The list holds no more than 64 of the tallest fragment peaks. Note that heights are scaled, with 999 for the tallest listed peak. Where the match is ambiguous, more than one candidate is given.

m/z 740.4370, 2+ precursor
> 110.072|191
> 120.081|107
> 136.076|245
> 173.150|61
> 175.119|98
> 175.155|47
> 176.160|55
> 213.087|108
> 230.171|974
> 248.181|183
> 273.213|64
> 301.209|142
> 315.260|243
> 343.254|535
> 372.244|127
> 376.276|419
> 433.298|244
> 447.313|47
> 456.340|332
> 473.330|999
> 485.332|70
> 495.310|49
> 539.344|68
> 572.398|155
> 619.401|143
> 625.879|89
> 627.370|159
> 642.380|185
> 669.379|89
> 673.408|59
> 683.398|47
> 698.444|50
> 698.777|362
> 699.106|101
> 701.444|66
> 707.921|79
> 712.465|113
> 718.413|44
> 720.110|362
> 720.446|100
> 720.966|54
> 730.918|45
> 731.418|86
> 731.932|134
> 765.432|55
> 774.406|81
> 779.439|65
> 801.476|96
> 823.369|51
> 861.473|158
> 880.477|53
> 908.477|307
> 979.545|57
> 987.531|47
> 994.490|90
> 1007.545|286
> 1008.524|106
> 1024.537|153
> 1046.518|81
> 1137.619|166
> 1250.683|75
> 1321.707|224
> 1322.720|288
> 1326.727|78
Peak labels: 376.276 [y1] | 473.330 [y2] | 572.398 [y3] | 701.444 [y4] | 861.473 [y5] | 1024.537 [y6] | 1137.619 [y7] | 343.254 [b1] | 456.340 [b2] | 619.401 [b3] | 779.439 [b4] | 908.477 [b5] | 1007.545 [b6] | 315.260 [a1] | 880.477 [a5] | 979.545 [a6] | 731.932 [prec-NH3 2+] | 136.076 [imm. Y] | 230.171 [cleaved tag]
Leading candidate: [TMT6plex]-ILYC[Carbamidomethyl]EVPK[TMT6plex] 99%
Modified residues: a TMT 6/10/11-plex tag on the N-terminus, carbamidomethylation on C4 and a TMT 6/10/11-plex tag on K8
Formula: C63[13C]8H116N12[15N]2O17S
Calculated mass: 1478.8573 Da
Matched intensity: 53%
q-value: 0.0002
Observed mass: 1478.859 Da

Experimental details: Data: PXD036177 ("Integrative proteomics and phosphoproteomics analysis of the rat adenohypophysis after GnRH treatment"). Source species: Rattus norvegicus. The study asks how gonadotropin-releasing hormone (GnRH) stimulation changes protein abundance and protein phosphorylation in the rat adenohypophysis, in relation to FSH synthesis and secretion. Male rats received a GnRH analog (gonadorelin) or served as negative controls, three pooled replicates per group. Samples were TMT-labelled, combined, fractionated by high-pH HPLC and analysed for the proteome and an IMAC-enriched phosphoproteome. The proteins underwent trypsin digestion. Note that the data were acquired on Q Exactive HF with HCD fragmentation.